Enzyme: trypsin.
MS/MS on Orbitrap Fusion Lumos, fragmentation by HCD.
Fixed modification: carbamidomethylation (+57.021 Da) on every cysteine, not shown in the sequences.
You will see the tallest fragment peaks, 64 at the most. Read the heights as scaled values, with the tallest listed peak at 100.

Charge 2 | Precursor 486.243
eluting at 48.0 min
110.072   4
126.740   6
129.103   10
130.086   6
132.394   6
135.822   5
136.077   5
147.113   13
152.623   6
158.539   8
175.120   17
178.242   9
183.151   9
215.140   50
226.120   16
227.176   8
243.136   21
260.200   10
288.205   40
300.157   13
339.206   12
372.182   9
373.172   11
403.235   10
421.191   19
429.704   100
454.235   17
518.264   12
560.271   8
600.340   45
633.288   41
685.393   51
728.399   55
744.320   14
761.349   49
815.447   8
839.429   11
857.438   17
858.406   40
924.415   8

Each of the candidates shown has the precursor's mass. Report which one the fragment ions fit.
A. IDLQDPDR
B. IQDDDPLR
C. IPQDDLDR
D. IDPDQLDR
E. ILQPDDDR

Chosen: C (IPQDDLDR). Series b and y, matched ions: 4 for A, 4 for B, 9 for C, 5 for D and 4 for E.

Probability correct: 99%
Assigned peaks:
* 429.704 = y7^2
* 761.349 = y6
* 633.288 = y5
* 858.406 = y7
* 421.191 = y7-NH3^2
* 175.120 = y1
* 454.235 = b4
* 226.120 = internal PQ
* 744.320 = y6-NH3
* 339.206 = b3
* 518.264 = y4
* 403.235 = y3
* 183.151 = a2